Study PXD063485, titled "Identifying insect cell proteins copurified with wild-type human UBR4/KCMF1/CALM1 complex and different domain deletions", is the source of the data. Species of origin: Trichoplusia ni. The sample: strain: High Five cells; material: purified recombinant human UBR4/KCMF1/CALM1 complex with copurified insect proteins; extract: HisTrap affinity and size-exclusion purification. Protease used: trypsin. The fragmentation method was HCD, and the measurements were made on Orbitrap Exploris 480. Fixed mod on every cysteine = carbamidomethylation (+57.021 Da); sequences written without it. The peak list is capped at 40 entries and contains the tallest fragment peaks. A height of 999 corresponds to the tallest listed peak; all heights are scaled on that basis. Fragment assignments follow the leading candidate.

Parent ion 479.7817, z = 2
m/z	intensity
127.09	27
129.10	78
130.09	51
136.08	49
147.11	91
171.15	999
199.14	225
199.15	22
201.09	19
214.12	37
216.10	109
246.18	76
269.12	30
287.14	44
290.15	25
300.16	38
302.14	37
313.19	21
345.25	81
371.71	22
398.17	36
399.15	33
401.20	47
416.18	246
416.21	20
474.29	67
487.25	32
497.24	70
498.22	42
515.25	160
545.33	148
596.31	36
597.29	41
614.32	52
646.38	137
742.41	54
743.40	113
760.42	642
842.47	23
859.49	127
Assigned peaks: 171.15 is a2+, 760.42 is y7+, 416.18 is NTAE internal, 199.14 is b2+, 545.33 is y5+, 646.38 is y6+, 859.49 is y8+, 743.40 is y7-NH3+, 216.10 is NT internal, 147.11 is y1+, 345.25 is y3+, 129.10 is y1-H2O+, 246.18 is y2+, 474.29 is y4+, 742.41 is y7-H2O+, 614.32 is b6+, 130.09 is y1-NH3+, 401.20 is TAEV internal, 287.14 is NTA internal, 597.29 is b6-NH3+, 300.16 is AEV internal, 214.12 is VN internal, 302.14 is TAE internal, 596.31 is b6-H2O+, 269.12 is NTA-H2O internal, 842.47 is y8-NH3+, 371.71 is y7-H2O++, 313.19 is b3+, 201.09 is AE internal
Leading candidate: VVNTAEVVK
How sure: firm
Could also be: -
Mods: none
Elemental formula: C42H75N11O14
Monoisotopic mass: 957.5495 Da
Matched intensity: 88%
Bond coverage: 8 of 8
Observed mass: 957.549 Da
Residues whose order the peaks leave open: none